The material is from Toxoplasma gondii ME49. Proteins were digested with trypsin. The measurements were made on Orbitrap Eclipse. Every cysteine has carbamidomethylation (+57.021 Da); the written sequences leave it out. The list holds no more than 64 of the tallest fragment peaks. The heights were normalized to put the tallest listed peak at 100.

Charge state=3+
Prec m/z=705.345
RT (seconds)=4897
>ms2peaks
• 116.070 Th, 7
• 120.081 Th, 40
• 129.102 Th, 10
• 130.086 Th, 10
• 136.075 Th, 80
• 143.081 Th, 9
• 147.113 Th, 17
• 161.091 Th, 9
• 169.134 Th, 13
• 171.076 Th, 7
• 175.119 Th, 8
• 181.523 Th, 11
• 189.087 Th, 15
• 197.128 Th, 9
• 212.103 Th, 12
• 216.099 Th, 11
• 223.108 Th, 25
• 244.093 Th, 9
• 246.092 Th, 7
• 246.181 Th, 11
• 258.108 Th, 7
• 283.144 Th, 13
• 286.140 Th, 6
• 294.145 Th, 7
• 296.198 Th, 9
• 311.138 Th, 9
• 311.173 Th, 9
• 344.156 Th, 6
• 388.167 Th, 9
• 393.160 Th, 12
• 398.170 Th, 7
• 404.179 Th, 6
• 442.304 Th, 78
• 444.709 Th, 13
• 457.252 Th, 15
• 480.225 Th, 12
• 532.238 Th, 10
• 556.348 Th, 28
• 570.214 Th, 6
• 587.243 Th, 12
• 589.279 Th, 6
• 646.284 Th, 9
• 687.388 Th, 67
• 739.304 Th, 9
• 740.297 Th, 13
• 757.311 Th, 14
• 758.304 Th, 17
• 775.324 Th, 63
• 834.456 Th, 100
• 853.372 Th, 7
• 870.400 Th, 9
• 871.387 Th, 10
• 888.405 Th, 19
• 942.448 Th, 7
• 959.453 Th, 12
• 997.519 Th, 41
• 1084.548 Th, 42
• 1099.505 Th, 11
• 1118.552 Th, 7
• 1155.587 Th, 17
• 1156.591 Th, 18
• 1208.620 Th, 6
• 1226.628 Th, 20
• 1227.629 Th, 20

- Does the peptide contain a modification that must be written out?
  The answer is no.

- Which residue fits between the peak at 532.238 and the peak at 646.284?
  A difference of 114.046 is observed; it matches asparagine (N), residue mass 114.043.

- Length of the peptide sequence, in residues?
  It contains 19 residues.

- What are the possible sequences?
    STSQQNEIAASYFMNPVVK (prob. 99%)

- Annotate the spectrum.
  imm(F)	120.08
y1-H2O	129.10
y1-NH3	130.09
imm(Y)	136.08
AA internal	143.08
y1	147.11
a2	161.09
PV-CO internal	169.13
b2-H2O	171.08
b2	189.09
PV internal	197.13
NP internal	212.10
SQ internal	216.10
NE internal	244.09
MN internal	246.09
y2	246.18
b3-H2O	258.11
YF-CO internal	283.14
PVV internal	296.20
YF internal	311.14
NPV internal	311.17
SQQ internal	344.16
FMN internal	393.16
SYF internal	398.17
b4	404.18
y4	442.30
b5	532.24
y5	556.35
b6	646.28
y6	687.39
b7-H2O	757.31
b7-NH3	758.30
b7	775.32
y7	834.46
b8-H2O	870.40
b8-NH3	871.39
b8	888.41
b9	959.45
y8	997.52
y9	1084.55
b11-H2O	1099.51
y10	1155.59
y10 M+1	1156.59
y11-H2O	1208.62
y11	1226.63
y11 M+1	1227.63

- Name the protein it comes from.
  Uncharacterized protein (TGME49_217510, S8G8Y2), residues 22 to 40.

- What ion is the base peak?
  It is y7 at m/z 834.456: the last 7 residues (FMNPVVK), charge 1+.

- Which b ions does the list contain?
  b2, b4, b5, b6, b7, b8 and b9.

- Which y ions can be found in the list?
  y1, y2, y4, y5, y6, y7, y8, y9, y10 and y11.